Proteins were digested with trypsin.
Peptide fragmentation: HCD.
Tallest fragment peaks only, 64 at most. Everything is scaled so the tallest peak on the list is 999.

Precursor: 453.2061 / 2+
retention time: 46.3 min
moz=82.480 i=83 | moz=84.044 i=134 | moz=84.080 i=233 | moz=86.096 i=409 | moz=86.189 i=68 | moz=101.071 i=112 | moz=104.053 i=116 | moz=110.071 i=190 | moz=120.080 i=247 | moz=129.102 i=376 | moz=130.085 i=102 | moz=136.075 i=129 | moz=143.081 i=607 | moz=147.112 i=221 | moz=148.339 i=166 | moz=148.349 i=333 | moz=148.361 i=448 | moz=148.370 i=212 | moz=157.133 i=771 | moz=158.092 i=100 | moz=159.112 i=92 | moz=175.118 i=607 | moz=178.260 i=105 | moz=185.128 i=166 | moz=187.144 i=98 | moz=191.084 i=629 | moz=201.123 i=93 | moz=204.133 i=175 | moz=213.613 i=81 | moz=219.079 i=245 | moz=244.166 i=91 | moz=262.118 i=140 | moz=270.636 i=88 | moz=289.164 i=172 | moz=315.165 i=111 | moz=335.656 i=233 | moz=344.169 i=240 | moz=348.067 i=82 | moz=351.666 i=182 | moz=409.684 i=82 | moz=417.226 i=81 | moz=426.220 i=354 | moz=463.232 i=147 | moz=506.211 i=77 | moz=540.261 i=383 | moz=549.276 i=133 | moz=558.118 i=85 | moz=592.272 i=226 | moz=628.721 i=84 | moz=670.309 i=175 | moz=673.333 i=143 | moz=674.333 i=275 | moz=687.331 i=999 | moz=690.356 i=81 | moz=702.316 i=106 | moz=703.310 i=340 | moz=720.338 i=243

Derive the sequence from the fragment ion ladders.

The precursor at m/z 453.2061, charge 2+, has a neutral mass of 904.398 Da.

From the C-terminus, the y series, with water plus one proton (19.018) as its origin:
y1 175.118: +156.100 = R
y2 289.164: +114.046 = N
y3 426.220: +137.056 = H
y4 540.261: +114.041 = N
y5 687.331: +147.070 = F
From the final y ion to the full peptide (MH+): 218.07 = possibly A + M(+15.99), or M + S

Partial sequence: [218.07 Da]FNHNR.

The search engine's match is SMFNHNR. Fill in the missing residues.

Gap 218.07 -> SM (218.073)
The whole peptide comes to 904.397 Da, against 904.398 measured.

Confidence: 99%
Peak labels: 104.053 = imm. M, 110.071 = imm. H, 120.080 = imm. F, 158.092 = y(1)-NH3, 175.118 = y(1), 191.084 = a(2), 219.079 = b(2), 262.118 = y(4)-NH3++, 270.636 = y(4)++, 289.164 = y(2), 335.656 = y(5)-NH3++, 344.169 = y(5)++, 409.684 = y(6)++, 426.220 = y(3), 540.261 = y(4), 670.309 = y(5)-NH3, 687.331 = y(5)